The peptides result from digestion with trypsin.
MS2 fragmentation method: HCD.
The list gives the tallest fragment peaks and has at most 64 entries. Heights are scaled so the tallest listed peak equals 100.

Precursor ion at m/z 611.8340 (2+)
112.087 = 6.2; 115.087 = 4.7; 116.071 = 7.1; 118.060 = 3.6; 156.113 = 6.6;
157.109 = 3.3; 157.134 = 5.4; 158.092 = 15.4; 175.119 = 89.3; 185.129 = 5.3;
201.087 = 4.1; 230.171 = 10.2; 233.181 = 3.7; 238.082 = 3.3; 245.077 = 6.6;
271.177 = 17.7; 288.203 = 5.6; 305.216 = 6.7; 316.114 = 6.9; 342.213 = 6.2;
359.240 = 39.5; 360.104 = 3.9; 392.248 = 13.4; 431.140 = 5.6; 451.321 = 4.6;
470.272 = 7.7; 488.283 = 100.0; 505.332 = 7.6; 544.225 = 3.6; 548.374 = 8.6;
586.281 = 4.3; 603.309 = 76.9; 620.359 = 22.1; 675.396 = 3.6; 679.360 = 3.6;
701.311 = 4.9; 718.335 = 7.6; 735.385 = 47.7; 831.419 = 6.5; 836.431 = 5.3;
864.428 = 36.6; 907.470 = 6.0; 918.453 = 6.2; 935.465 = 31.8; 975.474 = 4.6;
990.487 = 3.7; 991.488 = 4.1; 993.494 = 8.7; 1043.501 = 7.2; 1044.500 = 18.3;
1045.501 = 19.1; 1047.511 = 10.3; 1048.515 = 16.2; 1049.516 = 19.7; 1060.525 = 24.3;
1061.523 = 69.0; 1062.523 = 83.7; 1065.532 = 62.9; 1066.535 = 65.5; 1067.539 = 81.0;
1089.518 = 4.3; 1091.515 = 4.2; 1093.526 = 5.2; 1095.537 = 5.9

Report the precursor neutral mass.
The calculation (m/z − 1.00728) × 2 returns 1221.653 Da.

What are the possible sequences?
(tmtpro)-SIDDEALR
Confidence in the match: confident

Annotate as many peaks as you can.
Imm-R-NH3 112.087 | y1-H2O 157.109 | internal AL-CO 157.134 | y1-NH3 158.092 | y1 175.119 | internal AL 185.129 | internal EA 201.087 | internal DE 245.077 | y2-NH3 271.177 | y2 288.203 | tag ion 305.216 | internal DEA 316.114 | y3-NH3 342.213 | y3 359.240 | internal DDE 360.104 | b1 392.248 | internal DDEA 431.140 | y4-H2O 470.272 | y4 488.283 | b2 505.332 | y5-NH3 586.281 | y5 603.309 | b3 620.359 | y6-NH3 701.311 | y6 718.335 | b4 735.385 | y7 831.419 | a5 836.431 | b5 864.428 | a6 907.470 | b6 935.465

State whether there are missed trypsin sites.
No missed sites.

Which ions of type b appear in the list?
b1, b2, b3, b4, b5 and b6.

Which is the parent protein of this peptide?
Myotubularin-related protein 9 (MTMR9, Q96QG7), residues 167 to 174.

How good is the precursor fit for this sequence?
The error is +0.7 ppm relative to the theoretical m/z of 611.8336.